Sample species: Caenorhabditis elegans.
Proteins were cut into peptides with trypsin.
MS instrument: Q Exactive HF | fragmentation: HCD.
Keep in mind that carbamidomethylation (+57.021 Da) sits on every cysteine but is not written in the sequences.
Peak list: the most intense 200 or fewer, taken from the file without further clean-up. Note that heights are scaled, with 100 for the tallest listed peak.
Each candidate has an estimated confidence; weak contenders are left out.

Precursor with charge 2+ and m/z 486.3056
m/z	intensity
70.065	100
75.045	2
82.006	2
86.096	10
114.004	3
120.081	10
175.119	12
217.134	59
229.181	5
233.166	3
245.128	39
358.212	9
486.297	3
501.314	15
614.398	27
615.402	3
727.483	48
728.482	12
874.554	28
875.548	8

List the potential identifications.
PFLLNVLR (confident)

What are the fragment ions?
immonium P = 70.065 | immonium L/I = 86.096 | immonium F = 120.081 | y(1)+ = 175.119 | a(2)+ = 217.134 | b(2)+ = 245.128 | b(3)+ = 358.212 | y(4)+ = 501.314 | y(5)+ = 614.398 | y(5)+ isotope = 615.402 | y(6)+ = 727.483 | y(6)+ isotope = 728.482 | y(7)+ = 874.554

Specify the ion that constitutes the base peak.
m/z 70.065 is assigned as immonium P, that is, the immonium ion of proline.

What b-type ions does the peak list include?
b2 and b3.

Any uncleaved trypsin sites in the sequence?
None were missed.

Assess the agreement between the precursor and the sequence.
Computed m/z 486.3055, giving +0.3 ppm error.